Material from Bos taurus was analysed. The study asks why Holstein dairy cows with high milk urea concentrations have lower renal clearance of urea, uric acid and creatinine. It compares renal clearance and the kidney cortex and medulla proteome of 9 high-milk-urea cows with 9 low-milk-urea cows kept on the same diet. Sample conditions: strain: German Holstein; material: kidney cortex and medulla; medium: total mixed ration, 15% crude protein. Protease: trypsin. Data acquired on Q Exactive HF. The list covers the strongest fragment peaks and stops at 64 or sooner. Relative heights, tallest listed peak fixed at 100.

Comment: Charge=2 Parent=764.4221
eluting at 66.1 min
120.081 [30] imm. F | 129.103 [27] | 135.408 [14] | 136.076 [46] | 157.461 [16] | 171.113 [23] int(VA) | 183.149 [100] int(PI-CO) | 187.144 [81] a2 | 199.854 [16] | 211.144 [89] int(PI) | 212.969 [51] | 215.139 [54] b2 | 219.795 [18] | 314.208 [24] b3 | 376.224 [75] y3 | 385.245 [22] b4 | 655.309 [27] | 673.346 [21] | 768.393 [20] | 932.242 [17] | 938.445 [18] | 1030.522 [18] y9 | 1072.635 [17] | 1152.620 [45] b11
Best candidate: TIVAINKDPEAPIF, 0.90
Molecular formula: C71H114N16O21; Mass error: -3.1 ppm; From protein: Electron transfer flavoprotein subunit alpha, mitochondrial (ETFA, Q2KJE4); Precursor neutral mass: 1526.830 Da; Peptide ends: one end was not made by the enzyme; Order not shown by the fragments: T1-I2, N6-A11, P12-F14